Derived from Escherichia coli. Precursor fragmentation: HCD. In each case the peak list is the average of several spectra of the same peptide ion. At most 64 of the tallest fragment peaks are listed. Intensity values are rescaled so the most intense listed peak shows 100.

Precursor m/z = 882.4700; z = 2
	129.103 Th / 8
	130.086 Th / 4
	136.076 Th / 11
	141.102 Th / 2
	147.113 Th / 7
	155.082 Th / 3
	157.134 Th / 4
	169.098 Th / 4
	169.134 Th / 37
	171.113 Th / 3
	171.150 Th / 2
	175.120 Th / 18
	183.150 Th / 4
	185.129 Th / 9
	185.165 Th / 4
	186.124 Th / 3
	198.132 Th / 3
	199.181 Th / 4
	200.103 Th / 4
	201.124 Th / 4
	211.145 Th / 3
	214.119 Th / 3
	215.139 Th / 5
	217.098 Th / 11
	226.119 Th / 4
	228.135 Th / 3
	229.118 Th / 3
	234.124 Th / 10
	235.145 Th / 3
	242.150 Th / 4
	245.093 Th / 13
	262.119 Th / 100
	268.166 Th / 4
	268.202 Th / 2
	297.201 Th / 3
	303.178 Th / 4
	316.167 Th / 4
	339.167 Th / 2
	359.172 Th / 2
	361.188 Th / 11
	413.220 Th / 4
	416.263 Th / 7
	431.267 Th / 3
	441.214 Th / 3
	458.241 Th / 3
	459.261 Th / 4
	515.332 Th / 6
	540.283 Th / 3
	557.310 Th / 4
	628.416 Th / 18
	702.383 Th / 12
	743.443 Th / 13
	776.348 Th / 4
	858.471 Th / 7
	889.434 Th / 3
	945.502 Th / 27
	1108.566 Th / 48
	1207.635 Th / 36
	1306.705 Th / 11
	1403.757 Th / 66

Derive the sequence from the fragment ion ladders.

Precursor m/z 882.4700 at 2+ works out to 1762.925 Da neutral mass.

The y ions, taken from the C-terminus, build up from water plus a proton (19.018):
y1 175.120: +156.102 = R
y2 303.178: +128.058 = Q
y3 416.263: +113.085 = L/I
y4 515.332: +99.069 = V
y5 628.416: +113.084 = L/I
y6 743.443: +115.027 = D
y7 858.471: +115.028 = D
y8 945.502: +87.031 = S
y9 1108.566: +163.064 = Y
y10 1207.635: +99.069 = V
y11 1306.705: +99.070 = V
y12 1403.757: +97.052 = P
How far from the last y ion to MH+? 360.18 = a gap, left open

b ions, from the N-terminus, starting at a proton (1.007):
b2 262.119: +261.112 = possibly F + N (order not shown)
b3 361.188: +99.069 = V
b4 458.241: +97.053 = P
b5 557.310: +99.069 = V

So far the sequence reads [gap 261.112]VPVVYSDDLVLQR, with masses in place of the unread parts. Each L may be isoleucine.

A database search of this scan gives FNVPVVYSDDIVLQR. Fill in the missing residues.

Gap 261.112 -> FN (261.111)
The whole peptide comes to 1762.925 Da, against 1762.925 measured.

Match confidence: confident
Fragment matches: 175.120: y1; 303.178: y2; 416.263: y3; 515.332: y4; 628.416: y5; 743.443: y6; 858.471: y7; 945.502: y8; 1108.566: y9; 1207.635: y10; 1306.705: y11; 1403.757: y12; 702.383: y12^2+; 262.119: b2; 361.188: b3; 458.241: b4; 557.310: b5; 245.093: b2-17; 441.214: b4-17; 540.283: b5-17; 234.124: a2; 186.124: int. NV-28; 201.124: int. DI-28; 214.119: int. NV; 229.118: int. DI; 242.150: int. LQ; 459.261: int. PVVY; 136.076: Imm-Y